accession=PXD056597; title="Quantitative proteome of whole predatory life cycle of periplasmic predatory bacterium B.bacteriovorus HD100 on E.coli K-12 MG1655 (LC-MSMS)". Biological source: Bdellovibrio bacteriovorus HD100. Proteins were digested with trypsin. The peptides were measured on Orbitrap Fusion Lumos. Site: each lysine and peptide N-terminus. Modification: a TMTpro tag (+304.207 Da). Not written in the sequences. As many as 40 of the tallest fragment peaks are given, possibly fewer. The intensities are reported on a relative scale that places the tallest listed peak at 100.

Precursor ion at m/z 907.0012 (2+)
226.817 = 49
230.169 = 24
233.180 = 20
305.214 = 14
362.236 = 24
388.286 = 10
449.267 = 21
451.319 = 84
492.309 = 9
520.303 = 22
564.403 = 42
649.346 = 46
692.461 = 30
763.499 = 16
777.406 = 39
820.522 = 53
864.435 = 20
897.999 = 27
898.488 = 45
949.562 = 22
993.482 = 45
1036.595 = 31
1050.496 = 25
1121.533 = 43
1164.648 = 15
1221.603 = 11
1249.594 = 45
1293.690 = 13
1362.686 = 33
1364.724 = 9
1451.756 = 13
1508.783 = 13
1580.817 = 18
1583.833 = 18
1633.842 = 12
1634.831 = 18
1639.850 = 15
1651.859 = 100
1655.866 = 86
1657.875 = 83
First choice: GSAEQSEGAQLK - firm
Modifications: only the fixed ones
Formula: C64[13C]14H131N17[15N]4O27
Calculated mass: 1811.9874 Da
Explained intensity: 63%
Bonds covered: 11 of 11
Source protein: Putative outer membrane protein (Bd3059, Q6MIT9)
Residues: 75-86
Measured neutral mass: 1811.988 Da
Stretches of unproven order: none
Fragment annotation:
m/z 451.319: y1
m/z 820.522: y5
m/z 649.346: b4
m/z 898.488: precursor-NH3 2+
m/z 1249.594: b10
m/z 993.482: b7
m/z 1121.533: b9
m/z 564.403: y2
m/z 777.406: b5
m/z 1362.686: b11
m/z 1036.595: y7
m/z 692.461: y3
m/z 897.999: precursor-H2O 2+
m/z 1050.496: b8
m/z 362.236: b1
m/z 949.562: y6
m/z 520.303: b3
m/z 449.267: b2
m/z 864.435: b6
m/z 763.499: y4
m/z 1164.648: y8
m/z 305.214: whole tag
m/z 1293.690: y9
m/z 1451.756: y11
m/z 1221.603: a10
m/z 492.309: a3
m/z 1364.724: y10